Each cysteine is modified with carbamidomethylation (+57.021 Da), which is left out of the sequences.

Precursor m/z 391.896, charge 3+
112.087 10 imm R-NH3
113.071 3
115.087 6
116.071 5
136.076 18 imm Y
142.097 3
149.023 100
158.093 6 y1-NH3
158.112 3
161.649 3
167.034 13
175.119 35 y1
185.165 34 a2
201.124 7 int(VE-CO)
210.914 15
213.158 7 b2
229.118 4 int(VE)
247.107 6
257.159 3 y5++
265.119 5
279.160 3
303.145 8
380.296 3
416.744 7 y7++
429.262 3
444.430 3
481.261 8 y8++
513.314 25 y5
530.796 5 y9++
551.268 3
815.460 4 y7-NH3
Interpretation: IVEYRPAAVR (99%)
From protein: Periplasmic chaperone PpiD (H16_A1499, Q0KBJ0) | Neutral mass: 1172.666 Da | Order taken from the database: Y4-R5, P6-V9

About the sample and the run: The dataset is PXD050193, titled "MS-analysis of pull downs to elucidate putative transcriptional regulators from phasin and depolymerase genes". Origin (species): Cupriavidus necator H16. The sample: strain: Re2058/pCB113 (derived from H16); material: promoter pull-down eluate from crude protein extract; medium: mineral salts medium with canola oil and urea; treatment: promoter DNA pull-down. Enzyme: trypsin. MS instrument: Q Exactive HF. The peak lists were processed by MaxQuant, which moves fragments of known charge to their 1+ m/z.